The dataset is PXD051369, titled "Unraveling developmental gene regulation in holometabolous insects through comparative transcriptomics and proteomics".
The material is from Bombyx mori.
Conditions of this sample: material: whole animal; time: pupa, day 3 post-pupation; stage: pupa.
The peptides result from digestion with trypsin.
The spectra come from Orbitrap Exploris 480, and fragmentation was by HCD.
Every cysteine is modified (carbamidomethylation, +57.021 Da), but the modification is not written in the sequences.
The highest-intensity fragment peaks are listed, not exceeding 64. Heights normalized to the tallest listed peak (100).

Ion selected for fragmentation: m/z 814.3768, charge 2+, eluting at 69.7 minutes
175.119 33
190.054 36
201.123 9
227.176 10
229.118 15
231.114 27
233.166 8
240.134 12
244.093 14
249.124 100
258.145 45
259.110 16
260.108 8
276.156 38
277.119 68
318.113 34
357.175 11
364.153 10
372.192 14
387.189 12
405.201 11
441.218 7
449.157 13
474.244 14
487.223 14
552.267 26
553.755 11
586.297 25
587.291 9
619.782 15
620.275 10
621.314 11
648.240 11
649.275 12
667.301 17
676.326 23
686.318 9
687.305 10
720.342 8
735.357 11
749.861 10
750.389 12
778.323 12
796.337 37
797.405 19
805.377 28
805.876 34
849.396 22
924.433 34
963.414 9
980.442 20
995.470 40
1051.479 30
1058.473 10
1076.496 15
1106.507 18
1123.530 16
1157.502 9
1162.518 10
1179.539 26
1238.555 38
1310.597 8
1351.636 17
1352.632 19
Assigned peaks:
276.156: y2+
405.201: y3+
552.267: y4+
667.301: y5+
796.337: y6+
924.433: y7+
995.470: y8+
1123.530: y9+
1238.555: y10+
619.782: y10++
1351.636: y11+
676.326: y11++
749.861: y12++
277.119: b2+
1076.496: b9+
258.145: y2-H2O+
387.189: y3-H2O+
778.323: y6-H2O+
1106.507: y9-NH3+
553.755: y9-NH3++
259.110: b2-H2O+
372.192: b3-H2O+
487.223: b4-H2O+
686.318: b6-H2O+
687.305: b6-NH3+
1058.473: b9-H2O+
249.124: a2+
805.377: parent-H2O++
201.123: LD-CO internal
229.118: LD internal
244.093: DQ internal
357.175: LDQ internal
805.876: parent-H2O++ iso1
1352.632: y11+ iso1
Assignment: EFLDQAKEDFEEK
Conf.: very high
Mods: none; Formula: C72H106N16O27; Calculated monoisotopic mass: 1626.7413 Da; Matched intensity: 63%; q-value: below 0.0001; Observed mass: 1626.739 Da